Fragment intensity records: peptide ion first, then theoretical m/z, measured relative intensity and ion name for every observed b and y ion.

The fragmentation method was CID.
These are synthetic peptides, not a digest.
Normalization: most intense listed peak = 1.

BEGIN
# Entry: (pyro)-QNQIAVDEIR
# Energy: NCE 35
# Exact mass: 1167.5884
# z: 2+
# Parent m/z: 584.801
|Ion m/z|Relative|Annotation|
|:-:|:-:|:-:|
|175.119|0.050|y1+|
|226.082|0.010|b2+|
|288.203|0.070|y2+|
|354.141|0.210|b3+|
|417.246|0.070|y3+|
|467.225|0.350|b4+|
|472.264|0.040|y8++|
|529.285|0.010|y9++|
|532.273|1.000|y4+|
|538.262|0.550|b5+|
|631.341|0.400|y5+|
|637.330|0.800|b6+|
|702.378|0.640|y6+|
|752.357|0.030|b7+|
|815.462|0.080|y7+|
|881.400|0.060|b8+|
|994.484|0.150|b9+|
END

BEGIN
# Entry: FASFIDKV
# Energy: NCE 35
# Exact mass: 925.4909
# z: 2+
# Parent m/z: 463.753
|Ion m/z|Relative|Annotation|
|:-:|:-:|:-:|
|219.113|0.420|b2+|
|246.181|0.070|y2+|
|306.145|0.090|b3+|
|354.700|0.030|y6++|
|361.208|0.120|y3+|
|390.219|0.010|y7++|
|405.213|0.060|b7++|
|453.213|0.030|b4+|
|474.292|0.180|y4+|
|566.297|0.060|b5+|
|621.361|0.160|y5+|
|681.324|0.060|b6+|
|708.393|1.000|y6+|
|779.430|0.060|y7+|
|809.419|0.140|b7+|
END

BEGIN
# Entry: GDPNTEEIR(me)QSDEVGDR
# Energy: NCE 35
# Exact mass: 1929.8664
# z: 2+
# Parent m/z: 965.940
|Ion m/z|Relative|Annotation|
|:-:|:-:|:-:|
|446.236|0.010|y4+|
|575.278|0.060|y5+|
|594.802|0.010|y10++|
|879.916|1.000|y15++|
|1356.603|0.040|b12+|
|1584.714|0.020|b14+|
|1756.762|0.020|b16+|
END

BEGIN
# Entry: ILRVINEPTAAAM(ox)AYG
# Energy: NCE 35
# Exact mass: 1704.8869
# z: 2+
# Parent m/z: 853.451
|Ion m/z|Relative|Annotation|
|:-:|:-:|:-:|
|310.140|0.010|y3+|
|383.277|0.080|b3+|
|457.175|0.070|y4+|
|482.345|0.050|b4+|
|528.212|0.090|y5+|
|589.848|0.010|b11++|
|595.429|0.200|b5+|
|599.249|0.070|y6+|
|625.367|0.030|b12++|
|670.286|0.110|y7+|
|698.884|0.110|b13++|
|709.472|0.170|b6+|
|734.403|0.240|b14++|
|740.367|0.060|y14++|
|771.334|0.050|y8+|
|796.909|0.010|y15++|
|815.935|1.000|b15++|
|838.515|0.330|b7+|
|868.387|0.340|y9+|
|935.567|0.020|b8+|
|997.430|0.090|y10+|
|1036.615|0.120|b9+|
|1107.652|0.290|b10+|
|1111.472|0.140|y11+|
|1178.689|0.310|b11+|
|1224.557|0.040|y12+|
|1249.726|0.200|b12+|
|1323.625|0.050|y13+|
|1396.762|0.060|b13+|
|1467.799|0.020|b14+|
END

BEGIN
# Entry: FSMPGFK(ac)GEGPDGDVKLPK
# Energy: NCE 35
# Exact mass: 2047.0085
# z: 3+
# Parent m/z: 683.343
|Ion m/z|Relative|Annotation|
|:-:|:-:|:-:|
|235.108|0.020|b2+|
|244.166|0.010|y2+|
|366.148|0.020|b3+|
|378.734|0.010|y7++|
|513.285|0.030|y10++|
|584.413|0.020|y5+|
|646.784|0.010|b12++|
|667.291|0.020|b6+|
|675.295|0.020|b13++|
|756.461|0.010|y7+|
|793.415|0.030|y15++|
|837.396|0.040|b7+|
|841.941|1.000|y16++|
|894.418|0.020|b8+|
|902.932|0.020|b17++|
|907.461|0.200|y17++|
|950.977|0.080|y18++|
END

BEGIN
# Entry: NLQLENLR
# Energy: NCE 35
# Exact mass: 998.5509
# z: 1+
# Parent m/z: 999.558
|Ion m/z|Relative|Annotation|
|:-:|:-:|:-:|
|288.203|0.020|y2+|
|356.193|0.350|b3+|
|402.246|1.000|y3+|
|469.277|0.370|b4+|
|531.289|0.250|y4+|
|598.320|0.330|b5+|
|644.373|0.240|y5+|
|712.362|0.250|b6+|
|772.431|0.250|y6+|
|825.446|0.650|b7+|
|885.515|0.340|y7+|
END

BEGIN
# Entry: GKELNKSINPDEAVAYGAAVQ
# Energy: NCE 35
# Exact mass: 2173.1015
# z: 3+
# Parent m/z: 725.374
|Ion m/z|Relative|Annotation|
|:-:|:-:|:-:|
|246.145|0.020|y2+|
|608.304|0.010|y6+|
|679.341|0.010|y7+|
|748.391|0.030|b14++|
|783.910|0.050|b15++|
|865.441|0.060|b16++|
|893.952|0.020|b17++|
|929.471|0.090|b18++|
|930.479|0.040|y18++|
|964.989|0.420|b19++|
|1014.523|1.000|b20++|
END